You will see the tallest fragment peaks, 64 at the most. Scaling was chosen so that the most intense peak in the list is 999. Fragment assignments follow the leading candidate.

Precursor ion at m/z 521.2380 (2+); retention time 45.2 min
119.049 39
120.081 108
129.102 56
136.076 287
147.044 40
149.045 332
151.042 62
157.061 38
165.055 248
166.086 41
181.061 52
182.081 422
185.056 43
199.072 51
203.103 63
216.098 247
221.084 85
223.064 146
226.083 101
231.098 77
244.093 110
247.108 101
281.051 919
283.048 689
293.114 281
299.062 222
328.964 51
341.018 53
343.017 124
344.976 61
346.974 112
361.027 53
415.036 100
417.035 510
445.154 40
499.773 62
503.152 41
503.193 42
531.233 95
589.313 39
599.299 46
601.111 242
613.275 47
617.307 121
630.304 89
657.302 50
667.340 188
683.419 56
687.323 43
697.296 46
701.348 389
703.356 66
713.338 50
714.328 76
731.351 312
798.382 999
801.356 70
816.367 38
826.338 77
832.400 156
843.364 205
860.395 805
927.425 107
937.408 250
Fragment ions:
182.081 y1 +Y
667.340 y5
798.382 y6 +M
927.425 y7 +E
244.093 b2 +NE
531.233 b4 +MR
630.304 b5 +V
731.351 b6 +T
860.395 b7 +E
293.114 y2-18
226.083 b2-18
613.275 b5-17
713.338 b6-18
714.328 b6-17
843.364 b7-17
216.098 a2
703.356 a6
832.400 a7
203.103 internal-TE-28
231.098 internal-TE
136.076 imm. Y
Peptide matches:
  NEMRVTEY | very high, 99%
Elemental formula: C43H68N12O16S; Calculated mass: 1040.4597 Da; Taxon: Homo sapiens; Measured neutral mass: 1040.461 Da; Order not fixed by the main ion series: none

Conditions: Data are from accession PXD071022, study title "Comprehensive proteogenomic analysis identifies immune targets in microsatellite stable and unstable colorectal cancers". The sample was prepared from Homo sapiens. Experimental condition: material: primary tumor tissue (rectum); clinical group: rectum adenocarcinoma; extract: HLA class I peptides (W6/32 immunoprecipitation). The peptides went into the measurement without being digested by a protease. Spectra from Orbitrap Ascend.